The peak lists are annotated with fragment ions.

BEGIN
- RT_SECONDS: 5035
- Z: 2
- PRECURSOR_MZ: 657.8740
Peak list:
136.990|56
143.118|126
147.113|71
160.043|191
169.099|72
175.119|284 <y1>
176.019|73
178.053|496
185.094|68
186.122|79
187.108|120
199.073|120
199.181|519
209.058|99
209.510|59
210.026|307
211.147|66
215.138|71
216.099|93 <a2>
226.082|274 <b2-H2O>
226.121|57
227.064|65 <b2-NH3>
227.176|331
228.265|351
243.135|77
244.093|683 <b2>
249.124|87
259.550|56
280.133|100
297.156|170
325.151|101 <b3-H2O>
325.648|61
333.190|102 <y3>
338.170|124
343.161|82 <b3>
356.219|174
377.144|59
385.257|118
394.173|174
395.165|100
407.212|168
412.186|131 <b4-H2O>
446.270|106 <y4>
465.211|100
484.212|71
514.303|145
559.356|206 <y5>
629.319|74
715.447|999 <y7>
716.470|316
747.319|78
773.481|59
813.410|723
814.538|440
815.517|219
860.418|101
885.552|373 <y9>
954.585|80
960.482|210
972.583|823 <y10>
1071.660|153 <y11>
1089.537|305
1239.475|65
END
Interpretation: ENVSAVGVILASR (0.99)
Monoisotopic mass: 1313.7303 Da | Bonds covered: 8 of 12 | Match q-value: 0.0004 | Measured neutral mass: 1313.733 Da | Order not shown by the fragments: E1-N2, A5-V6, G7-V8, A11-S12

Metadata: The sample comes from Temnothorax nylanderi. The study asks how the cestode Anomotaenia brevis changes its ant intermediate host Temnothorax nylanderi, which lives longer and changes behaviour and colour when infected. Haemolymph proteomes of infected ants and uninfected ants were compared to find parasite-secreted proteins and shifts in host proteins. Enzymatic digestion was performed using trypsin. Instrument = Q Exactive HF; fragmentation = HCD.